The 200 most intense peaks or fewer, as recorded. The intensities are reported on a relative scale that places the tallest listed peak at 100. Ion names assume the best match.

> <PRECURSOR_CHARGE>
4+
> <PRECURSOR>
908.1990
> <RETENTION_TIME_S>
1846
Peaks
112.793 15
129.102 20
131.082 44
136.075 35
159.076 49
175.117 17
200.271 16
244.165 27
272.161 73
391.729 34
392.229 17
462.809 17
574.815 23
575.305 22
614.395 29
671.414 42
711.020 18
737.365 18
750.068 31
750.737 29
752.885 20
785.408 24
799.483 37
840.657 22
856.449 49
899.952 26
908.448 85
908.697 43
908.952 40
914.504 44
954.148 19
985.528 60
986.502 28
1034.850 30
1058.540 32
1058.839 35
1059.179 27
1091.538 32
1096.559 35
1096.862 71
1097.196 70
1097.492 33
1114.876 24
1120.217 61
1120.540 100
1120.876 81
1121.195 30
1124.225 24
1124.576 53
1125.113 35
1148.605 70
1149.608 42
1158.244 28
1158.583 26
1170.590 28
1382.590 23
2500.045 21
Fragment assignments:
mz,ion
175.117,y1 +R
614.395,y5
671.414,y6 +G
799.483,y7 +Q
914.504,y8 +D
985.528,y9 +A
1148.605,y10 +Y
574.815,y10 2+
752.885,y13 2+ +DQI
750.068,y19 3+
1034.850,y26 3+
1120.217,y29 3+ +ANA
159.076,b2 +SA
272.161,b3 +L
1382.590,b13
391.729,y7-NH3 2+
131.082,a2
244.165,a3
136.075,Imm-Y
392.229,y7-NH3 2+ 13C
1149.608,y10 13C
Putative IDs:
#1 SALANAENNHNMDPEKLYIDQIYADQGPTLKR 90%
Formula: C156H245N45O53S | Monoisotopic mass: 3628.7580 Da | Precursor mass error: +2.4 ppm | Matched intensity: 39% | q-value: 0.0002 | Protein's organism: Eubacterium maltosivorans

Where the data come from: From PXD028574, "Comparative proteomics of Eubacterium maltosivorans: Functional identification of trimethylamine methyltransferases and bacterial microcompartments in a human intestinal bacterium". Sample species: Eubacterium maltosivorans. Recorded for this sample: material: cells; medium: basal medium with 2.5 g/L peptone and 2.5 g/L yeast extract; time: late exponential phase. The digesting enzyme was trypsin. Fragmentation was carried out by HCD, with Orbitrap Exploris 480 as the instrument.